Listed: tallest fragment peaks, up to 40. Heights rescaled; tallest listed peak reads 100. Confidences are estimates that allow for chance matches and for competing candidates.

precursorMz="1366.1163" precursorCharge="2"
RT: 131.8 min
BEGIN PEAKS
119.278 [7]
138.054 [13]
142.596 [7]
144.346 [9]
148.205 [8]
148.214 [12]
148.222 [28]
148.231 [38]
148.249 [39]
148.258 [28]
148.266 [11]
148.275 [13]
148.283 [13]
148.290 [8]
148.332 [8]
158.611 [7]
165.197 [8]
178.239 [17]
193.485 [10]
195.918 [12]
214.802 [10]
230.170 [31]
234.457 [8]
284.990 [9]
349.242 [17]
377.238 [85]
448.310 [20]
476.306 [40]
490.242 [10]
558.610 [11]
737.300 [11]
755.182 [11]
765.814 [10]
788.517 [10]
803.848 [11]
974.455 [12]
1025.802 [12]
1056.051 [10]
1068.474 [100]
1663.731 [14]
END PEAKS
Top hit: [+229.1629]-FVPC[+57.0215]SSYIDSYDPSTGEVYC[+57.0215]R [60%]
Measured neutral mass: 2730.218 Da
Annotation: 230.17: whole tag; 349.24: a1; 377.24: b1; 448.31: a2; 476.31: b2; 765.81: y13-H2O++; 1068.47: y9; 1663.73: b12

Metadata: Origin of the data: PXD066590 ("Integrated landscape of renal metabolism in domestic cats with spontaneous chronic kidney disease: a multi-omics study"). The biological material was derived from Felis catus. The digest was prepared with trypsin. Mass spectrometer: Orbitrap Fusion Lumos.